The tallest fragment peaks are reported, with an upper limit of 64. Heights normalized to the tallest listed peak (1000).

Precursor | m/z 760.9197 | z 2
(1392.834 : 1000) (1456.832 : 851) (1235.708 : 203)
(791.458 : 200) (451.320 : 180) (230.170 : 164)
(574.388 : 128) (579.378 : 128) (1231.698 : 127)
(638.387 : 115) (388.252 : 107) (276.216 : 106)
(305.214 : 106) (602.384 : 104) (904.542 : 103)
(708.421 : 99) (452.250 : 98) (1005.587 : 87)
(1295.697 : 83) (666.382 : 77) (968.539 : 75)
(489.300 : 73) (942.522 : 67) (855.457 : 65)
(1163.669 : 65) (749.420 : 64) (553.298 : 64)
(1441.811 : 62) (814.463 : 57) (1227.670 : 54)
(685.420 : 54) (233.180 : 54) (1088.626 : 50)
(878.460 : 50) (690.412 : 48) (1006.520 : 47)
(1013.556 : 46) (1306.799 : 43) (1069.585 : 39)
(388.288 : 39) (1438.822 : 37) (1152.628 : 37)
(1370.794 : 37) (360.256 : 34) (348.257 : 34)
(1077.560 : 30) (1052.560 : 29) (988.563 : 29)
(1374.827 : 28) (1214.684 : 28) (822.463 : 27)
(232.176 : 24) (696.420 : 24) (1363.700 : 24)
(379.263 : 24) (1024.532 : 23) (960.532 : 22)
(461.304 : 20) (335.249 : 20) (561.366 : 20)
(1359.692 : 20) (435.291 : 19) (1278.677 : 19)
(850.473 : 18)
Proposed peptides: {"(tmtpro)-M(ox)TIM(ox)EQK(tmtpro)": "99%"}
Modified residues: a TMTpro tag on the N-terminus, oxidation on M1, oxidation on M4 and a TMTpro tag on K7; Molecular formula: C52[13C]14H115N11[15N]4O20S2; Calculated mass: 1519.8235 Da; Backbone bonds with an ion: 6 of 6; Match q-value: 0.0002; From protein: ATP-binding cassette sub-family D member 3 (Abcd3, P55096); Protein's organism: Mus musculus; Precursor neutral mass: 1519.825 Da; Order not shown by the fragments: none
Interpreted peaks: y1 (451.320) | y2 (579.378) | y3 (708.421) | y4 (855.457) | y5 (968.539) | y6 (1069.585) | b1 (452.250) | b2 (553.298) | b3 (666.382) | y2-H2O (561.366) | y3-H2O (690.412) | y4-CH4SO (791.458) | y5-CH4SO (904.542) | y6-CH4SO (1005.587) | y6-NH3 (1052.560) | b2-CH4SO (489.300) | b3-CH4SO (602.384) | b4-CH4SO (749.420) | b5-CH4SO (878.460) | b6-CH4SO (1006.520) | a3 (638.387) | intact tag (305.214)

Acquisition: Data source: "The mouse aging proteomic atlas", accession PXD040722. Organism(s): Mus musculus. Conditions of this sample: strain: C57BL/6J; genotype: wild type; mixed in run: ages 6, 15, 24 and 30 months. Digest: trypsin. The instrument in this experiment was Orbitrap Fusion Lumos.